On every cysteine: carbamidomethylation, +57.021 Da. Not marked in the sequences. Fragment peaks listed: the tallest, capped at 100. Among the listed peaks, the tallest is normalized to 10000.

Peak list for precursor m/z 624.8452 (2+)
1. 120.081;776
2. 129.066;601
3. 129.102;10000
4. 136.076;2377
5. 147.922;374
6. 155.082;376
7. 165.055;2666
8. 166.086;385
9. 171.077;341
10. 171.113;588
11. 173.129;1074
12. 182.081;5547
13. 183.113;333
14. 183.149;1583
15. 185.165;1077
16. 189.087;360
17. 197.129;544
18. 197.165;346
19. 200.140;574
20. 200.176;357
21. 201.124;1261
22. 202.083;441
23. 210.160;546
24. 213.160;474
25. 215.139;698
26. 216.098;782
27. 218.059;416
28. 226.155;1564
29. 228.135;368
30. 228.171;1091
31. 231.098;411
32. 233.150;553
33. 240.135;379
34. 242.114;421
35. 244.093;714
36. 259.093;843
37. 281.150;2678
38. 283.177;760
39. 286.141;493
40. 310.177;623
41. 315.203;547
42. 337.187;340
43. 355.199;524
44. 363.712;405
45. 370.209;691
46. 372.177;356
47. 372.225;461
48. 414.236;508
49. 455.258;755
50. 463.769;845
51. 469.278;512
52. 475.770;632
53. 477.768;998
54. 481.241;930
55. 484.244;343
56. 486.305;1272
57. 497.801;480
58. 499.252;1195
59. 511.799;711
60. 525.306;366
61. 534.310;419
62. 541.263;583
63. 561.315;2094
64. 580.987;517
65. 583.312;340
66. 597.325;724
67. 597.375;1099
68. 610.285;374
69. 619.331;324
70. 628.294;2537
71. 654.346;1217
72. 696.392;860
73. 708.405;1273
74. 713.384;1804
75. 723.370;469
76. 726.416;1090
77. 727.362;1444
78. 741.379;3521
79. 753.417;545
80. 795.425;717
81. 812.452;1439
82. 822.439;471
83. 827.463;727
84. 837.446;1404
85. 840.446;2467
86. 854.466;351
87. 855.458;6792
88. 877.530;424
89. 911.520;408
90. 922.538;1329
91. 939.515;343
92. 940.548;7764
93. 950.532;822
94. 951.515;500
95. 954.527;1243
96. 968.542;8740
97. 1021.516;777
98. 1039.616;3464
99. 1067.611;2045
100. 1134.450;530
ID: KVSGPKEEIVY [99%]
Modified residues: none | Formula: C57H93N13O18 | Calculated monoisotopic mass: 1247.6762 Da | Error: -0.2 ppm | Explained intensity: 47% | Bond coverage: 9 of 10 | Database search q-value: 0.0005 | Neutral mass: 1247.676 Da
Fragment annotation: 968.542 b9+, 940.548 a9+, 855.458 b8+, 182.081 y1+, 1039.616 a10+, 281.150 y2+, 136.076 Y immonium, 1067.611 b10+, 837.446 b8-H2O+, 708.405 b7-H2O+, 597.375 b6+, 228.171 b2+, 726.416 b7+, 696.392 internal-PKEEIV, 950.532 b9-H2O+, 1021.516 y9+, 283.177 internal-GPK, 827.463 a8+, 597.325 internal-PKEEI, 370.209 internal-SGPK, 475.770 b9-H2O++, 315.203 b3+, 210.160 b2-H2O+, 355.199 b4-NH3+, 469.278 b5+, 951.515 b9-NH3+, 372.225 b4+, 242.114 internal-SGP, 534.310 b10++, 363.712 b7++, 525.306 b10-H2O++, 200.176 a2+, 372.177 internal-EEI, 484.244 internal-PKEE

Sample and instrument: The sample comes from Caenorhabditis elegans. The sample: strain: syp-4::ha(ie29); gfp::cosa-1(meIs8); genotype: HA-tagged SYP-4, GFP-tagged COSA-1; material: meiotic nuclei from germline; time: young adult (48 hours after L1); medium: peptone-enriched nematode growth medium with E. coli OP50; treatment: bait: anti-HA antibody (SYP-4::HA); extract: anti-HA immunoprecipitation, in-gel digestion. Proteins were proteolysed with chymotrypsin.